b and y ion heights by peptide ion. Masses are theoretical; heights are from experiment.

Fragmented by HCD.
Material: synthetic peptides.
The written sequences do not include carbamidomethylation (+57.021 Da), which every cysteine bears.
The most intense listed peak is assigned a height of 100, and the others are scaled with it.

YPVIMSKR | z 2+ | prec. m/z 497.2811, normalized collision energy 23
175.119	5	y1
261.123	18	b2
360.192	15	b3
367.223	13	y6++
390.246	7	y3
415.749	100	y7++
473.276	7	b4
521.286	20	y4
604.316	3	b5
634.370	32	y5
733.439	35	y6
819.443	3	b7
830.492	8	y7

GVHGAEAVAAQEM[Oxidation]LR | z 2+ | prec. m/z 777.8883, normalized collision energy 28
175.119	5	y1
288.203	2	y2
294.156	46	b3
351.178	20	b4
422.215	24	b5
435.238	3	y3
551.257	21	b6
564.281	4	y4
622.294	23	b7
690.832	5	b14++
692.340	8	y5
699.843	100	y13++
721.363	23	b8
749.378	3	y14++
763.377	16	y6
792.400	11	b9
834.414	30	y7
863.437	5	b10
933.482	15	y8
991.496	2	b11
1004.519	16	y9
1120.538	1	b12
1133.562	15	y10
1204.599	10	y11
1261.620	31	y12

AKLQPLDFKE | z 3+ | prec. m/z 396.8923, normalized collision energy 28
148.060	8	y1
200.139	19	b2
221.145	7	b4++
269.629	2	y4++
269.671	13	b5++
276.155	59	y2
313.223	8	b3
326.171	21	y5++
374.697	37	y6++
423.224	48	y3
441.282	70	b4
521.308	12	b9++
538.251	100	y4
538.335	36	b5
559.316	3	y9++
651.335	15	y5
748.388	16	y6